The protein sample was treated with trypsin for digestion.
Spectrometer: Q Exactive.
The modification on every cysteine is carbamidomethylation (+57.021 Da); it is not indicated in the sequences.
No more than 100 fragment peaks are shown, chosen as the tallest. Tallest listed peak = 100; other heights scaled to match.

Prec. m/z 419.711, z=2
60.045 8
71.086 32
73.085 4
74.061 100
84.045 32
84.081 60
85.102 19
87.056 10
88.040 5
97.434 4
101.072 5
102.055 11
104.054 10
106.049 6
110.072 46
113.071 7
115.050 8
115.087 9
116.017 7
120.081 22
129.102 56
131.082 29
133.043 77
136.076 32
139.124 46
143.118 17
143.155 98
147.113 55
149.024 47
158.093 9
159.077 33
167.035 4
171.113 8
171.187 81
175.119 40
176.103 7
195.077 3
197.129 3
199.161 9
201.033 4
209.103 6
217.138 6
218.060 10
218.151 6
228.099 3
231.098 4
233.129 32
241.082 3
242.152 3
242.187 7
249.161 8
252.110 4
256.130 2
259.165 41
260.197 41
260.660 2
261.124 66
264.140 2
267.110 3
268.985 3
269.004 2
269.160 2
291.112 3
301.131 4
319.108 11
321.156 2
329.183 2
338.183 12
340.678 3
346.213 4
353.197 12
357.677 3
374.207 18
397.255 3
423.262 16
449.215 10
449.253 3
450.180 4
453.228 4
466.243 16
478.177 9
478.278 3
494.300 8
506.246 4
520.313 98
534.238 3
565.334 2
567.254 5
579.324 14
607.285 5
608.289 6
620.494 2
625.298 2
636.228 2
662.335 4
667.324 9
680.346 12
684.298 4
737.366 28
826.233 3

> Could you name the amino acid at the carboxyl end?
It is lysine (K).

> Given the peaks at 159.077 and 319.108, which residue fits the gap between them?
Measured gap 160.031 versus residue mass 160.031: a match to cysteine (C) with carbamidomethylation.

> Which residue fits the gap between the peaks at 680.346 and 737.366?
A residue mass of 57.021, that of glycine (G), matches the observed gap of 57.020.

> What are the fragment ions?
74.061 (a1+); 84.081 (K-NH3 immonium); 129.102 (y1-H2O+); 131.082 (a2+); 133.043 (C(cam) immonium); 136.076 (Y immonium); 147.113 (y1+); 159.077 (b2+); 242.187 (y2-H2O+); 260.197 (y2+); 260.660 (y4++); 291.112 (a3+); 319.108 (b3+); 340.678 (y5++); 374.207 (int(PYI)); 423.262 (y3+); 478.177 (int(GCPY)); 520.313 (y4+); 534.238 (int(CPYI)); 680.346 (y5+); 737.366 (y6+)

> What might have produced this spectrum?
TGCPYIK (99%)

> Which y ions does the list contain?
y1, y2, y3, y4, y5 and y6.

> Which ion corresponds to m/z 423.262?
The peak at m/z 423.262 is y3+: the last 3 residues (YIK), charge 1+.

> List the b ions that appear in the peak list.
b2 and b3.

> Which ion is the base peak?
m/z 74.061 corresponds to a1+, i.e. the first residue (T), charge 1+, minus CO.